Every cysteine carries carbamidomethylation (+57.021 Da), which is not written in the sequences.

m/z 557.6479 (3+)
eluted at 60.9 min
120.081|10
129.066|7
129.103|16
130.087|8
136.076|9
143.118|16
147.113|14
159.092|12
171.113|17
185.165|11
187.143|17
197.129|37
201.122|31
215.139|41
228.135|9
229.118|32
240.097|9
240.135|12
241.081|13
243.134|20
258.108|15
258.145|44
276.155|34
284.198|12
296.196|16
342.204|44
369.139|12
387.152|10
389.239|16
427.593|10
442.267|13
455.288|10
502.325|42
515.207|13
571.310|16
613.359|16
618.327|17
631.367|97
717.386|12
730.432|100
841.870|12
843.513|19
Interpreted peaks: 147.113 y1, 276.155 y2, 389.239 y3, 502.325 y4, 631.367 y5, 730.432 y6, 843.513 y7, 215.139 b2, 442.267 b4, 571.310 b5, 129.103 y1-H2O, 130.087 y1-NH3, 258.145 y2-H2O, 613.359 y5-H2O, 197.129 b2-H2O, 296.196 b3-H2O, 187.143 a2, 201.122 internal TV, 228.135 internal VQ, 229.118 internal VE, 240.097 internal QE-H2O, 243.134 internal EL, 258.108 internal QE, 342.204 internal IVE, 369.139 internal QEE-H2O, 387.152 internal QEE, 455.288 internal IVEL, 515.207 internal QEEQ
Peptide: LTVQEEQIVELIEK
Confidence: 99%
Chemical formula: C74H127N17O26 | Calculated mass: 1669.9138 Da | Matched intensity: 82% | Backbone bonds with an ion: 10 of 13 | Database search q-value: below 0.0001 | Source protein: Kinesin-like protein KIF11 (KIF11, P52732) | Residues: 412-425 | Protein's organism: Homo sapiens | Neutral mass: 1669.922 Da

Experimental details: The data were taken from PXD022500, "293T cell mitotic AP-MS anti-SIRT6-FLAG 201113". The specimen is from Homo sapiens. Proteolysis: trypsin. MS instrument: Q Exactive HF | fragmentation: HCD.